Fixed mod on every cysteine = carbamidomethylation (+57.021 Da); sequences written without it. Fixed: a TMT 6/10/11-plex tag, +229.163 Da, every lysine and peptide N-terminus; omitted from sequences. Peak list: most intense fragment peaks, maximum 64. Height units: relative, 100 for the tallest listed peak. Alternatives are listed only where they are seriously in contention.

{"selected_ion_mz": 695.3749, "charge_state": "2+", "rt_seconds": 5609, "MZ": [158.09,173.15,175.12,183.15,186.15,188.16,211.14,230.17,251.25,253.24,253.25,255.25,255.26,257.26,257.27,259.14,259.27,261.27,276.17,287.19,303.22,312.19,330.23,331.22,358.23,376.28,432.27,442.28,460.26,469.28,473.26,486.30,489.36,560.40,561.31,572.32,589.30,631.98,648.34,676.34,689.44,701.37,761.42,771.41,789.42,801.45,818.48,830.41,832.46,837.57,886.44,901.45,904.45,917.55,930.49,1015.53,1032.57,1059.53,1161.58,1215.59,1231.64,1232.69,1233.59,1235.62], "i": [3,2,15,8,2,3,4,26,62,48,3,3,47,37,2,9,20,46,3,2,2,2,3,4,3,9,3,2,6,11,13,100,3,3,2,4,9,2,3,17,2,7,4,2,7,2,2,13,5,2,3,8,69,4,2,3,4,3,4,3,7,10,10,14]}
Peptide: TEESLDPITR (99%)
Chemical formula: C56[13C]4H101N14[15N]O22; Calculated mass: 1388.7350 Da; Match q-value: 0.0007; Protein: Uncharacterized protein (MGAL_10B047309, A0A8B6F7G1); Measured neutral mass: 1388.735 Da; Stretches of unproven order: P7-I8
Ions assigned:
486.30 → y(4)+
904.45 → b(6)+
230.17 → cleaved tag
676.34 → b(4)+
175.12 → y(1)+
469.28 → y(4)-NH3+
589.30 → b(3)+
259.14 → y(2)-NH3+
789.42 → b(5)+
460.26 → b(2)+
331.22 → b(1)+
761.42 → a(5)+
1059.53 → y(9)+
648.34 → a(4)+
158.09 → y(1)-NH3+
276.17 → y(2)+
432.27 → a(2)+
886.44 → b(6)-H2O+
303.22 → a(1)+
312.19 → int. PIT
801.45 → y(7)+
561.31 → a(3)+
771.41 → b(5)-H2O+
930.49 → y(8)+
Probable co-eluting peptide: QDVEEAIK/2 at m/z 695.40, with y(1)+ 376.28, b(2)+ 473.26, y(2)+ 489.36, y(3)+ 560.40, b(3)+ 572.32, y(4)+ 689.44, b(4)+ 701.37, y(5)+ 818.48, b(5)+ 830.41, b(6)+ 901.45, y(6)+ 917.55

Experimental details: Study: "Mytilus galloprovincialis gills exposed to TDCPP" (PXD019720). Sample organism: Mytilus galloprovincialis. Sample details: run type: fraction series; material: gills; mixed conditions: control, solvent control (acetone) and TDCPP 10 µg/L at 7 and 28 days; extract: high pH reversed-phase peptide fraction; fraction: fraction 1. Digestion of the proteins employed trypsin. Spectra from LTQ Orbitrap Elite.